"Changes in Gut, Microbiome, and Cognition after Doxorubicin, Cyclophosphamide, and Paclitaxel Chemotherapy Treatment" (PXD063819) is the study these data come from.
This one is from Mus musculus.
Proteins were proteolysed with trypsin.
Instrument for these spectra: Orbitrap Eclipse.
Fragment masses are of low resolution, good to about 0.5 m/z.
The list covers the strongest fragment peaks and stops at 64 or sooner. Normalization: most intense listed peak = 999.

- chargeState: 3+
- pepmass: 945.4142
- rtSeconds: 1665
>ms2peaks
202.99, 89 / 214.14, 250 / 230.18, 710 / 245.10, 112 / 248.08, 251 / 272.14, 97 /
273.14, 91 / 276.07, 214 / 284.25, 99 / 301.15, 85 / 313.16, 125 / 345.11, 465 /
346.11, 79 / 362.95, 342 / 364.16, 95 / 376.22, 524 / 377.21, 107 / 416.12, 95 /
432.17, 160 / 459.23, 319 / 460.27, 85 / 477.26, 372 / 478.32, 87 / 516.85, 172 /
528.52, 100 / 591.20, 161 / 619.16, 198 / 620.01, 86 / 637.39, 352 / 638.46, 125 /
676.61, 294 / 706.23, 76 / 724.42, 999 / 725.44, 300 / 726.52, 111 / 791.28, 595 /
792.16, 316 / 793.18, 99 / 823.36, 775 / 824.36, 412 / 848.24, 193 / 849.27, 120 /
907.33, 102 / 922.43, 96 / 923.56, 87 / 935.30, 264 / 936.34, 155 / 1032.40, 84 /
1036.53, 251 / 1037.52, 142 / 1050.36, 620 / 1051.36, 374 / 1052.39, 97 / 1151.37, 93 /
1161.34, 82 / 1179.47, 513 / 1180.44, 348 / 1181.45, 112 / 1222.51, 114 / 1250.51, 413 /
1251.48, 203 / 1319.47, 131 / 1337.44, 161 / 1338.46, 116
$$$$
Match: [TMT6plex]-DNC[Carbamidomethyl]GDGSDEASC[Carbamidomethyl]DSVNVVSC[Carbamidomethyl]TK[TMT6plex] (almost certain)
Modified residues: a TMT 6/10/11-plex tag on the N-terminus, carbamidomethylation on C3, carbamidomethylation on C12, carbamidomethylation on C20 and a TMT 6/10/11-plex tag on K22
Formula: C104[13C]8H182N30[15N]2O47S3
Monoisotopic mass: 2833.2206 Da
Precursor mass error: +0.0 ppm
Bonds covered: 16 of 21
From protein: Suppressor of tumorigenicity 14 protein homolog (St14, P56677)
Residues: 548-569
Protein's organism: Mus musculus
Measured neutral mass: 2833.221 Da
Peak identities: 724.42 = y_4; 823.36 = y_5; 1050.36 = b_8; 791.28 = b_5; 376.22 = y_1; 1179.47 = b_20^2+ or b_9; 345.11 = b_1; 1250.51 = b_10; 824.36 = y_5 isotope; 1051.36 = b_8 isotope; 477.26 = y_2; 637.39 = y_3; 362.95 = y_4^2+; 459.23 = b_2; 792.16 = b_5 isotope; 725.44 = y_4 isotope; 935.30 = b_7; 1036.53 = y_7; 1251.48 = b_10 isotope; 619.16 = b_3; 848.24 = b_6; 1337.44 = b_11; 591.20 = a_3; 936.34 = b_7 isotope; 1037.52 = y_7 isotope; 1319.47 = b_11-H2O; 638.46 = y_3 isotope; 849.27 = b_6 isotope; 1338.46 = b_11 isotope; 1222.51 = y_9 or a_10; 377.21 = y_1 isotope; 907.33 = a_7; 922.43 = y_6; 1151.37 = a_9; 478.32 = y_2 isotope; 620.01 = b_3 isotope; 1032.40 = b_8-H2O; 1161.34 = b_9-H2O; 706.23 = y_4-H2O